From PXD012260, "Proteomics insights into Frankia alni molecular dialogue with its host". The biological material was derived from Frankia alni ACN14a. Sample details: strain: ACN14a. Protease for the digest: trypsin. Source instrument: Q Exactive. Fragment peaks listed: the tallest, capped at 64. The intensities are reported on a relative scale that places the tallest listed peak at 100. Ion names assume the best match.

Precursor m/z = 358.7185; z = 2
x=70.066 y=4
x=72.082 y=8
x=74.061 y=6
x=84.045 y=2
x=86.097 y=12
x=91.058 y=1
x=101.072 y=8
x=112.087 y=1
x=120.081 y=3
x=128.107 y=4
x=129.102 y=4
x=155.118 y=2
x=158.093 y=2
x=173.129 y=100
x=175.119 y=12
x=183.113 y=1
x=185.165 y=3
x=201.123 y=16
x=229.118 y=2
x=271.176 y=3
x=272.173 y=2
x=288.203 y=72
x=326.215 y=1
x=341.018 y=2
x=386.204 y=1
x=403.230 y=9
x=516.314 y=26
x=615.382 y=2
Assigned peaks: 516.314 [y5] | 615.382 [y6] | 201.123 [b2] | 129.102 [y1-H2O] | 183.113 [b2-H2O] | 74.061 [a1] | 173.129 [a2] | 72.082 [imm(V)] | 86.097 [imm(L/I)]
Matches:
  TVALANK - 0.80
  TVLAANK - 0.10
Two adjacent residues could be the other way round.
Observed mass: 715.422 Da